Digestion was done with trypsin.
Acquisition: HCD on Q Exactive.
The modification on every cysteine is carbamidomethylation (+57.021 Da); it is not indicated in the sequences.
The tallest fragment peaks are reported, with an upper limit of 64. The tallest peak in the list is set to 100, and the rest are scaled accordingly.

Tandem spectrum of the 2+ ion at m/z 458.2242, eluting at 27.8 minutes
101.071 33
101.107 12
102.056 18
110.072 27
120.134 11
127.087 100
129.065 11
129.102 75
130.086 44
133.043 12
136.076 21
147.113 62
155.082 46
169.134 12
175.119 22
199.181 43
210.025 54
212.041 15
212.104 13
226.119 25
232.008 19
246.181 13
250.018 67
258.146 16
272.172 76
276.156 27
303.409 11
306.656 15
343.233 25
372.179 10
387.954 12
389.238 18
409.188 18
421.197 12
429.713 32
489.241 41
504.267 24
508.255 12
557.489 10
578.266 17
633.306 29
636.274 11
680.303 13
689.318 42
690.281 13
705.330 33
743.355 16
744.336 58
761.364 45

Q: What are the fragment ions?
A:
y(1) +K	147.113
y(2) +E	276.156
y(3) +I	389.238
y(4) +D	504.267
y(5) +E	633.306
y(6) +Q	761.364
y(7)^2 +P	429.713
b(2) +GP	155.082
y(1)-H2O	129.102
y(1)-NH3	130.086
y(2)-H2O	258.146
y(6)-H2O	743.355
y(6)-NH3	744.336
y(6)-H2O^2	372.179
y(7)-NH3^2	421.197
a(2)	127.087
immonium Q	101.071
immonium K	101.107
immonium E	102.056

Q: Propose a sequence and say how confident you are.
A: GPQEDIEK, confident

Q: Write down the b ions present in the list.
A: b2.

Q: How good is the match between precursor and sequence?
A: The deviation from the calculated m/z of 458.2245 is -0.7 ppm.